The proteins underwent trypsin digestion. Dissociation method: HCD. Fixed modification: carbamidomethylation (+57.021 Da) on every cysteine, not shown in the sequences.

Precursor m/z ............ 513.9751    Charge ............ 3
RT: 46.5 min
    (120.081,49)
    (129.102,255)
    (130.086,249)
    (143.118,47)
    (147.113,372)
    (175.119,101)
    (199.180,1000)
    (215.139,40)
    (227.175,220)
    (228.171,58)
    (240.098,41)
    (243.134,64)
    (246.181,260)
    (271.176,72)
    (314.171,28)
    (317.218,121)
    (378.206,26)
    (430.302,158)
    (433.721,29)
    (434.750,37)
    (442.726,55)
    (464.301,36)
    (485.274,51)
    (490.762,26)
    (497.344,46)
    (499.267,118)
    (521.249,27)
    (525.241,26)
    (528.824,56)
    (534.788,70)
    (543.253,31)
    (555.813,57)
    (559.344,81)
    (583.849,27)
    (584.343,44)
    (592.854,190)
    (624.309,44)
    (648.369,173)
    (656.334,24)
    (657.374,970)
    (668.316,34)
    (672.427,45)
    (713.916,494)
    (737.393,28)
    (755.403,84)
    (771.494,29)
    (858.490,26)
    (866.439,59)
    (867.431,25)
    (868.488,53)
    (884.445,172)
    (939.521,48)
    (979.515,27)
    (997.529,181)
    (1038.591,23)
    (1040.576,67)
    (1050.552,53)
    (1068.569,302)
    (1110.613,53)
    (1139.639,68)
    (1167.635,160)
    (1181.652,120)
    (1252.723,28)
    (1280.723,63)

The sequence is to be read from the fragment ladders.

The uncharged mass of the precursor at m/z 513.9751 (3+) is 1538.903 Da.

y series, reading in from the C-terminus, initial value water plus a proton (19.018):
y1 147.113: +128.095 = K
y2 246.181: +99.068 = V
y3 317.218: +71.037 = A
y4 430.302: +113.084 = L/I
y5 559.344: +129.042 = E
y6 672.427: +113.083 = L/I
y7 771.494: +99.067 = V
From the final y ion to the whole peptide (MH+): 768.42 = a gap, left open

Series: b; read from: N-terminus; start: a proton (1.007):
b2 227.175: +226.168 = a mass that would fit L/I + L/I
b? 868.488: +641.313 = a gap, left open
b? 1110.613: +242.125 = a gap (could be E + L/I, or K + N, in either order)

Joining the ladders at b 227.175 and y 771.494: 542.25 = a gap, left open

Putting the steps together: (226.168 Da)(542.25 Da)VLELAVK. This is not a full sequence. Mass does not tell L from I, so L stands for either.

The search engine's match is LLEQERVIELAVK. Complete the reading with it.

226.168: LL, 226.168 by calculation
542.25: EQER, 542.245 by calculation
The whole peptide comes to 1538.903 Da, against 1538.903 measured.

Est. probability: 99%
Assigned peaks: y1 at 147.113, y2 at 246.181, y3 at 317.218, y4 at 430.302, y5 at 559.344, y6 at 672.427, y7 at 771.494, y8^2 at 464.301, y9^2 at 528.824, y10^2 at 592.854, y11^2 at 657.374, y12^2 at 713.916, b2 at 227.175, b7 at 868.488, b7^2 at 434.750, b9 at 1110.613, b9^2 at 555.813, y1-18 at 129.102, y1-17 at 130.086, y2-18 at 228.171, y10-18^2 at 583.849, y10-17^2 at 584.343, y11-18^2 at 648.369, a2 at 199.180, LE-28 internal at 215.139, LE internal at 243.134, ELA internal at 314.171, EQER internal at 543.253